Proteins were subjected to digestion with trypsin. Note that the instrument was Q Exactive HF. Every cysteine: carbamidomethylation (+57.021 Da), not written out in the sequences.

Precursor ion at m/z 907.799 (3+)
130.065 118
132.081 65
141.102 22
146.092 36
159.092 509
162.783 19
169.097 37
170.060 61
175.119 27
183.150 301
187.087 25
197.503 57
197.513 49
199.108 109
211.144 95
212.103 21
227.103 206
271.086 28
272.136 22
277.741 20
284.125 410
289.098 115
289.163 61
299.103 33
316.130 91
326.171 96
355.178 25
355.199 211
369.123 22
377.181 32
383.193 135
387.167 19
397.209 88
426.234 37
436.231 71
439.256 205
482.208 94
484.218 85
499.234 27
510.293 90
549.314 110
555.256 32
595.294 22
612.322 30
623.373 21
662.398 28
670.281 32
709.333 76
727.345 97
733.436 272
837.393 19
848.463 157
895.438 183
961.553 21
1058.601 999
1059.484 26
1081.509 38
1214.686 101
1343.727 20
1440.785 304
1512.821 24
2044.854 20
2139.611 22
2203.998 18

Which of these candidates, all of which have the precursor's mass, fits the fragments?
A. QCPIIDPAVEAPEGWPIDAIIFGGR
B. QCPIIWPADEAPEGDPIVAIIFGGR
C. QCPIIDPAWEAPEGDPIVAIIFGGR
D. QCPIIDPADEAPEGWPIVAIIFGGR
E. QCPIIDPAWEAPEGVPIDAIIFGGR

The peptide is QCPIIDPAWEAPEGVPIDAIIFGGR (E). The counts of b and y ions that match are 14 for A, 14 for B, 15 for C, 11 for D and 18 for E.

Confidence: 99%
Marked peaks: y1 175.12; y3 289.16; y4 436.23; y5 549.31; y6 662.40; y7 733.44; y8 848.46; y9 961.55; y10 1058.60; y12 1214.69; y13 1343.73; y14 1440.79; b2 289.10; b4 499.23; b5 612.32; b6 727.35; b8 895.44; b9 1081.51; y3-NH3 272.14; b2-H2O 271.09; b3-NH3 369.12; b4-NH3 482.21; b5-NH3 595.29; b6-H2O 709.33; int(PA-CO) 141.10; int(PA) 169.10; int(PI-CO) 183.15; int(PE-CO) 199.11; int(PI) 211.14; int(PE) 227.10; int(DPA) 284.13; int(WE) 316.13; int(IDP) 326.17; int(PAW) 355.18; int(PEGV) 383.19; int(AWE) 387.17; int(IDPA) 397.21; int(PIID) 439.26; int(PAWE) 484.22; int(PIDAI) 510.29; int(PAWEA) 555.26; int(PIDAII) 623.37; W immonium 159.09